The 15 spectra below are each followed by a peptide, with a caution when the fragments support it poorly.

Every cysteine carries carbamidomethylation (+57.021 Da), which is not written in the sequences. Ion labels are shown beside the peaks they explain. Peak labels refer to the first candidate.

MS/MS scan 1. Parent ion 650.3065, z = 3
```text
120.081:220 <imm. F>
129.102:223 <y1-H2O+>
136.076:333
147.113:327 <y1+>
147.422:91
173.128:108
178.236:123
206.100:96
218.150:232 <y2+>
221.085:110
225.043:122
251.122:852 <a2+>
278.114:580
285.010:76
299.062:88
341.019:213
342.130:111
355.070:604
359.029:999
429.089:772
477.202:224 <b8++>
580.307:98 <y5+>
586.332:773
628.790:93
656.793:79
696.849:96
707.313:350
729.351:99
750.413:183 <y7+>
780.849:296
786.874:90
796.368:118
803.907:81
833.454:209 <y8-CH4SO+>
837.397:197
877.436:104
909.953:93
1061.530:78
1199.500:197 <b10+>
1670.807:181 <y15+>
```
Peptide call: MFVDHGHEVM[Oxidation]VAQSFAK
Assignment confidence: 85%
Not ruled out: none in contention
PTMs: oxidation on M10
Formula: C86H129N23O25S2
Bond coverage: 6 of 16
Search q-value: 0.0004

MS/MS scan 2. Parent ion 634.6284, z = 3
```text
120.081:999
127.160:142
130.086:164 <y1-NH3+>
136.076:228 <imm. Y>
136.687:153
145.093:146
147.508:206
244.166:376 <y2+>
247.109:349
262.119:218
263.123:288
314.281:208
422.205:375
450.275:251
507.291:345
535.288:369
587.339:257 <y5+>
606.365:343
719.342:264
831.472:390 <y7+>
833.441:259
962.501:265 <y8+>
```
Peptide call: EYGSAAM[Oxidation]VDMMLETLPK
Assignment confidence: 75%
Not ruled out: EYGSAAMVDM[Oxidation]MLETLPK (confidence 10%)
Too few site-determining ions to place the modification firmly.

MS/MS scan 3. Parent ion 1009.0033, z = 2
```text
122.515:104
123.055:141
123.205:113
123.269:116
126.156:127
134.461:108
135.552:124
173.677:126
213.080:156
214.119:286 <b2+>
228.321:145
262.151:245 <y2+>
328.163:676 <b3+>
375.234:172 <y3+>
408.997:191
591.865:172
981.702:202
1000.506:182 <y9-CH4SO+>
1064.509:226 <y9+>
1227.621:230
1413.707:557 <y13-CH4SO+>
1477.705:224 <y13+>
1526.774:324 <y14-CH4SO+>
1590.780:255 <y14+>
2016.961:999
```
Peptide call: VNNVLDANLDEM[Oxidation]VQAISR
Assignment confidence: 90%
Not ruled out: none in contention
PTMs: oxidation on M12
Formula: C83H141N25O31S
Bond coverage: 7 of 17
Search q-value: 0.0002

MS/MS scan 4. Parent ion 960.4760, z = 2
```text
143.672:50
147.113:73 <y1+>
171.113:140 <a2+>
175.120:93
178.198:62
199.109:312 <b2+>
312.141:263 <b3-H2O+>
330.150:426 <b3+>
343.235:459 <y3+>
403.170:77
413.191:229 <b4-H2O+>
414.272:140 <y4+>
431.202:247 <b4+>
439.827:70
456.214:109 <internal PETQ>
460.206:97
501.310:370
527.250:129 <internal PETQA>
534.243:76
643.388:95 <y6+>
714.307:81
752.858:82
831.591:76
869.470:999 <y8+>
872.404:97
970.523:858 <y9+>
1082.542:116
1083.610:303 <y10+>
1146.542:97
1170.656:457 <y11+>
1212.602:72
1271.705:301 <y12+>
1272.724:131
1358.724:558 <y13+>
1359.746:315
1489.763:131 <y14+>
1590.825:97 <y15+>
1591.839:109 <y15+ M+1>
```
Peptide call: TPMTMSTSITPETQAPVK
Assignment confidence: 99%
Not ruled out: none in contention
PTMs: none
Formula: C81H138N20O29S2
Bond coverage: 13 of 17
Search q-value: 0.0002

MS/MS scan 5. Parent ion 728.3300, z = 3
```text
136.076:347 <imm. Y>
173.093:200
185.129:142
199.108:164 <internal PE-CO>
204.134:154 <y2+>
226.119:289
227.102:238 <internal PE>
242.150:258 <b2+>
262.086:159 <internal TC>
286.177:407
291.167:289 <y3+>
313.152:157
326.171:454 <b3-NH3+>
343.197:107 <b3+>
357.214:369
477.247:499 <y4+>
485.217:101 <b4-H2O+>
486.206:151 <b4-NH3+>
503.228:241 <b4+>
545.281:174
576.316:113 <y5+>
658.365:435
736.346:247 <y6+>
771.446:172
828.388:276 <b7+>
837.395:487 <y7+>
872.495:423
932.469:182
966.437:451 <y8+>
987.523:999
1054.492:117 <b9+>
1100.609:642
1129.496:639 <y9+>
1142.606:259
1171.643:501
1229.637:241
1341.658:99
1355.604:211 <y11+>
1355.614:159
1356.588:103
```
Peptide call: IQTCPLDPEYETCVWSGK
Assignment confidence: 99%
Not ruled out: none in contention
PTMs: only the fixed ones
Formula: C95H143N23O32S2
Bond coverage: 12 of 17
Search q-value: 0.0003

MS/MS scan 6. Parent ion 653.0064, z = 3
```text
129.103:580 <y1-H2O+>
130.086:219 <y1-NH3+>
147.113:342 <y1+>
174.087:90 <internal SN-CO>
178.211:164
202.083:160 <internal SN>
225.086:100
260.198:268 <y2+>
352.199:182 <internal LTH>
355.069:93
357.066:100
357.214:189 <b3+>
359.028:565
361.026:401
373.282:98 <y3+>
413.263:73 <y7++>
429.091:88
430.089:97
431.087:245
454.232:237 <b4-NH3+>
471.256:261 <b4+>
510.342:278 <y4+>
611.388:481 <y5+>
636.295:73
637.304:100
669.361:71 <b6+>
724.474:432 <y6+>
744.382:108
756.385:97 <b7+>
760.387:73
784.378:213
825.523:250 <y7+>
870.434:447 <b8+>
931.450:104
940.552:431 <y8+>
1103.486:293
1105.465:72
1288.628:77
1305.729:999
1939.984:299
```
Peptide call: KLDNPTSNM[Oxidation]DTLTHLLK
Assignment confidence: 99%
Not ruled out: none in contention
PTMs: oxidation on M9
Formula: C83H141N23O29S
Bond coverage: 13 of 16
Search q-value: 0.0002

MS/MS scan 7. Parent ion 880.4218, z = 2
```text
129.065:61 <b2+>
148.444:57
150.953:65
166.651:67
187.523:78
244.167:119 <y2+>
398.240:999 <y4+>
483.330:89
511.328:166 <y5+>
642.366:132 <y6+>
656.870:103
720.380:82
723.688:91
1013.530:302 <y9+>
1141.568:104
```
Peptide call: GAQGSM[Oxidation]AQEEIMLPGPK
Assignment confidence: 90%
Not ruled out: none in contention
PTMs: oxidation on M6
Formula: C73H122N20O26S2
Bond coverage: 6 of 16
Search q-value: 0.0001

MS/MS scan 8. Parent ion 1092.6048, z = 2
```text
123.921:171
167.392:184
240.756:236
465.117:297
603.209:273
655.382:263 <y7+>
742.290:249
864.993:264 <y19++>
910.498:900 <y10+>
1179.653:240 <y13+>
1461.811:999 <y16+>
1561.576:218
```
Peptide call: GEVGLPGLPGQVGLPGTPGTVGPK
Assignment confidence: 60%
Not ruled out: none in contention

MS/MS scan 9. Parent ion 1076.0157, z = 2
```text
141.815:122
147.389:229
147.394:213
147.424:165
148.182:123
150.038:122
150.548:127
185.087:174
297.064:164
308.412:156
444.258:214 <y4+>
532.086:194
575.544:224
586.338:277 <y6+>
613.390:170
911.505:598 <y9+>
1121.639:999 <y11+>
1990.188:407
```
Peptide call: VTSFYDSDDPLPLDAAPTAR
Assignment confidence: 60%
Not ruled out: none in contention

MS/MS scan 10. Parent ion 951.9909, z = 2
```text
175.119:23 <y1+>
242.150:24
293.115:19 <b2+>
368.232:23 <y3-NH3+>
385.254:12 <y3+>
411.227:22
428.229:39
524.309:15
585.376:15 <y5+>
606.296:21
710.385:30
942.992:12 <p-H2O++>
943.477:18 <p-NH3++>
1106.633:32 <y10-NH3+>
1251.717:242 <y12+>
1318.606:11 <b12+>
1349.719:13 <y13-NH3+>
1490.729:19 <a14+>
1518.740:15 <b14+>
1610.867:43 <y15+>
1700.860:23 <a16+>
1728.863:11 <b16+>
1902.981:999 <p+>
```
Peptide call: YEIMDGAPVRGESIPIR
Assignment confidence: 90%
Not ruled out: none in contention
PTMs: none
Formula: C83H135N23O26S
Bond coverage: 5 of 16
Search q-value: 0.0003

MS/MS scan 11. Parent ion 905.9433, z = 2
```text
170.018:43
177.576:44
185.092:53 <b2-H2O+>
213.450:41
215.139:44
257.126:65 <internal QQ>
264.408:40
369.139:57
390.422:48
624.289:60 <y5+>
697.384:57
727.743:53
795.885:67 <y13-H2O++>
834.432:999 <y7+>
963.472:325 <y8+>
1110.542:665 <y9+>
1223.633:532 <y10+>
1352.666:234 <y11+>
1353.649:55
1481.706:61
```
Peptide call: TTQQELFEPLGFNMR
Assignment confidence: 90%
Not ruled out: none in contention
PTMs: none
Formula: C80H123N21O25S
Bond coverage: 6 of 14
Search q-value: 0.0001

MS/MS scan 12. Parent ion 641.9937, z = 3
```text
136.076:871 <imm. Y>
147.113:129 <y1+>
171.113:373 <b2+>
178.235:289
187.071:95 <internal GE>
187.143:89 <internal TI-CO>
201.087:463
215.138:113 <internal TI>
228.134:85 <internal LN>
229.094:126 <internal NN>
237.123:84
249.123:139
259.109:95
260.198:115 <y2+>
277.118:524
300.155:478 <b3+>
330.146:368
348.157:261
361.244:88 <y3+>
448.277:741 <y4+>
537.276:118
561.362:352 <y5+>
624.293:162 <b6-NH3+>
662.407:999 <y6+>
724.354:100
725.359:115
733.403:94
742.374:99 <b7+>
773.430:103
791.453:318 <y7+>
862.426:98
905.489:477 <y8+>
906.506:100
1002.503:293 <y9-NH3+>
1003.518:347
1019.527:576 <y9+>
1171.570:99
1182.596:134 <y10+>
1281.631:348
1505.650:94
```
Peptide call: LGELNNTYNNETISTLK
Assignment confidence: 99%
Not ruled out: none in contention
PTMs: none
Formula: C82H134N22O31
Bond coverage: 12 of 16
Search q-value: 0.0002

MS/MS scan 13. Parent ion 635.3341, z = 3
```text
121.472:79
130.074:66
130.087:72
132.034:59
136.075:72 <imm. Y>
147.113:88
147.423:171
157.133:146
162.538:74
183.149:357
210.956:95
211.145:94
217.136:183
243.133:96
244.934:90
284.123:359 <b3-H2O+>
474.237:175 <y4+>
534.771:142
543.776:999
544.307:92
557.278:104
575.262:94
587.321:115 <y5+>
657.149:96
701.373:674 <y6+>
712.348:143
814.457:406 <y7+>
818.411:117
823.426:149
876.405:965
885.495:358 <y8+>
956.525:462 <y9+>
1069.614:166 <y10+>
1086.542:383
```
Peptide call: DSVTPTYALAALNINNAR
Assignment confidence: 90%
Not ruled out: none in contention
PTMs: none
Formula: C82H134N24O28
Bond coverage: 7 of 17
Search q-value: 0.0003

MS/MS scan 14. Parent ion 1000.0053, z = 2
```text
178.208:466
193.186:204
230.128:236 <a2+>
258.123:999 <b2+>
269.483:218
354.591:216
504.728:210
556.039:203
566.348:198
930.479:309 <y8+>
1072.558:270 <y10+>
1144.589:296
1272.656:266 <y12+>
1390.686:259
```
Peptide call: WAIENLEAAAHAYALNNK
Assignment confidence: 60%
Not ruled out: none in contention

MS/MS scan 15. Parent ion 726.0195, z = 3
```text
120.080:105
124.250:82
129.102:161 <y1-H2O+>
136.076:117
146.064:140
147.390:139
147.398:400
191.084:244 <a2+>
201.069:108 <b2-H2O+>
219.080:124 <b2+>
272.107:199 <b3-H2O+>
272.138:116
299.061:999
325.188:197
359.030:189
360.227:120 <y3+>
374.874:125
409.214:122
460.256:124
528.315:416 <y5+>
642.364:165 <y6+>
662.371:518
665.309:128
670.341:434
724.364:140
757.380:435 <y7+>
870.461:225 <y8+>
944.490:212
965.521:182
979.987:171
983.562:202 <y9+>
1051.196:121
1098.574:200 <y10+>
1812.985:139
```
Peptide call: MSASEEDSKIDLLDNPANVK
Assignment confidence: 90%
Not ruled out: none in contention
PTMs: none
Formula: C90H150N24O36S
Bond coverage: 8 of 19
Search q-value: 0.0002

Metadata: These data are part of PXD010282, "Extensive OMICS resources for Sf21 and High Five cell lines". Species in the dataset: Spodoptera frugiperda and Trichoplusia ni. The protein sample was treated with trypsin for digestion. The peak lists were processed by MaxQuant, which moves fragments of known charge to their 1+ m/z.